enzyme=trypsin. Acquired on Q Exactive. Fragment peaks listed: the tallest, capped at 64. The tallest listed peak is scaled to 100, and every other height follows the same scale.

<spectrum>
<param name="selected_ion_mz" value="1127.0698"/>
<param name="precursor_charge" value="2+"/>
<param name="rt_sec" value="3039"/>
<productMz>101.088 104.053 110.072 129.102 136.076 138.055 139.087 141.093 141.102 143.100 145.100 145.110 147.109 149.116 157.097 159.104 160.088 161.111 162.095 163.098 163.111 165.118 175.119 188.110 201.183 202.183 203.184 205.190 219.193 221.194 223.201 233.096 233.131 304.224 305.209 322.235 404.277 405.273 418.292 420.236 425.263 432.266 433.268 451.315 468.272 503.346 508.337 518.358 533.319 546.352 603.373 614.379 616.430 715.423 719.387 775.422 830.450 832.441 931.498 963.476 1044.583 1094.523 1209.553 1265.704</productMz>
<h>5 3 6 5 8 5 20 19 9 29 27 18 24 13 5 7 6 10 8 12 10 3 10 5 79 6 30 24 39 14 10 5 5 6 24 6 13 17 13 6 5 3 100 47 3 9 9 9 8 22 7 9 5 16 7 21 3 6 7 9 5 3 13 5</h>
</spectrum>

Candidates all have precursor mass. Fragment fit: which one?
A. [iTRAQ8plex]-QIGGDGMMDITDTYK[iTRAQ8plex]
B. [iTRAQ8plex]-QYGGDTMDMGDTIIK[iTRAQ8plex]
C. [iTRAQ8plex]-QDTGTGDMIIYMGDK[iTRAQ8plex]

Answer: A
Matched b and y ions: 14 for A, 2 for B and 2 for C.

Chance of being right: 0.99
What each peak is:
433.268  b1
451.315  y1
305.209  tag ion
546.352  b2
775.422  b5
405.273  a1
715.423  y3
1209.553  b9
614.379  y2
518.358  a2
963.476  b7
136.076  imm Y
931.498  y5
603.373  b3
832.441  b6
1044.583  y6
830.450  y4
104.053  imm M
1094.523  b8